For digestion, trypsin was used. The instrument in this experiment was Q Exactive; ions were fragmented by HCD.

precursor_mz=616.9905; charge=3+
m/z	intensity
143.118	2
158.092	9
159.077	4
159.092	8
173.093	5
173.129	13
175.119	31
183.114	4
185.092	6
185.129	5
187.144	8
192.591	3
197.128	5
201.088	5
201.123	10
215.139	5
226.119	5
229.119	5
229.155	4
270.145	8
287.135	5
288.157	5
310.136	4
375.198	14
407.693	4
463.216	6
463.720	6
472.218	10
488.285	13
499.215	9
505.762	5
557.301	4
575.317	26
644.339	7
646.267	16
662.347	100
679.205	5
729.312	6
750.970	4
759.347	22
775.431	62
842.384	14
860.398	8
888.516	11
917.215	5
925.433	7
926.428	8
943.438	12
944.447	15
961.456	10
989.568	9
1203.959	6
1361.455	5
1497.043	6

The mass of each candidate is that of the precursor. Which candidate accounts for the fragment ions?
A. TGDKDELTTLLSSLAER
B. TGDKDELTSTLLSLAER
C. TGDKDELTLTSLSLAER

Answer: A
The number of matched b and y ions is 14 for A, 10 for B and 11 for C.

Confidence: confident, 99%
Ion assignments:
y_1+	175.119
y_3+	375.198
y_4+	488.285
y_5+	575.317
y_5++	288.157
y_6+	662.347
y_7+	775.431
y_8+	888.516
y_9+	989.568
b_2+	159.077
b_6+	646.267
b_7+	759.347
b_8+	860.398
b_9+	961.456
y_1-NH3+	158.092
y_2-NH3+	287.135
y_5-H2O+	557.301
y_6-H2O+	644.339
b_5-H2O+	499.215
b_8-H2O+	842.384
b_9-H2O+	943.438
b_9-H2O++	472.218
internal AE-CO	173.093
internal LS-CO	173.129
internal LS-H2O	183.114
internal LA	185.129
internal LT-CO	187.144
internal LT-H2O	197.128
internal AE	201.088
internal LS	201.123
internal LT	215.139